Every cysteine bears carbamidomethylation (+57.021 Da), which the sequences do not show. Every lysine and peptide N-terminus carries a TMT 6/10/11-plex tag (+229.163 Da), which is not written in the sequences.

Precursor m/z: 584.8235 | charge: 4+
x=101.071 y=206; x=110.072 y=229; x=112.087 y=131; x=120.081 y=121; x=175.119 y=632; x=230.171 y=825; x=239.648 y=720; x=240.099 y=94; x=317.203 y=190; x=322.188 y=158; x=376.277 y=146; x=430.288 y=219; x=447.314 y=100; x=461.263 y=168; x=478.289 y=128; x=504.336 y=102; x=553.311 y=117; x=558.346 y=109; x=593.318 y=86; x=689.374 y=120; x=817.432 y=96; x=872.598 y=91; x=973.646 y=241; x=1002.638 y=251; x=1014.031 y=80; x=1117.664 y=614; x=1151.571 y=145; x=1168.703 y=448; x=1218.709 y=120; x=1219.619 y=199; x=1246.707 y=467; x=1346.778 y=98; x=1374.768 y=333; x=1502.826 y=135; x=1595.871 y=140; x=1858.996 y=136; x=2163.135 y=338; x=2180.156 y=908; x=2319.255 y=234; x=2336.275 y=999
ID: SLQSKDEQQQLDFRR (0.99)
PTMs: only the fixed ones; Calculated mass: 2335.2650 Da; Error: -0.0 ppm; Share of listed intensity explained: 67%; Cleavages seen: 11 of 14; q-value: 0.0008; Protein: Inactive tyrosine-protein kinase 7 (PTK7, Q13308); Position in protein: 831-845; Neutral mass: 2335.265 Da
Labelled peaks:
- p, 2336.275
- tag ion, 230.171
- y3++, 239.648
- y1, 175.119
- b6, 1117.664
- b7, 1246.707
- b8, 1374.768
- b5, 1002.638
- b2, 430.288
- Q immonium, 101.071
- y9, 1219.619
- b1, 317.203
- y3-NH3, 461.263
- b12, 1858.996
- b9, 1502.826
- R-NH3 immonium, 112.087
- y3, 478.289
- F immonium, 120.081
- y5-NH3, 689.374
- a7, 1218.709
- b3, 558.346
- a8, 1346.778
- y6-NH3, 817.432
- y4, 593.318

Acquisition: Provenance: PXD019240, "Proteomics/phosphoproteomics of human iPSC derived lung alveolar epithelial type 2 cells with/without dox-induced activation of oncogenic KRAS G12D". Taxon: Homo sapiens. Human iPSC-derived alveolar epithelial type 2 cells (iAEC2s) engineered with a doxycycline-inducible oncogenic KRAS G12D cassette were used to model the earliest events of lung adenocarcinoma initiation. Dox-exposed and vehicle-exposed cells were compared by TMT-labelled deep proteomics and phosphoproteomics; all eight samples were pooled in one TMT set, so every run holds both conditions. Recorded for this sample: strain: iPSC line with NKX2-1 GFP and SFTPC tdTomato reporters; material: iPSC-derived alveolar epithelial type 2 cells; genotype: doxycycline-inducible KRAS G12D in AAVS1; extract: whole proteome; tmt mix: doxycycline vs vehicle. Digest: trypsin. The instrument used was Q Exactive HF-X. Charge deconvolution was applied to those fragments whose charge was readable.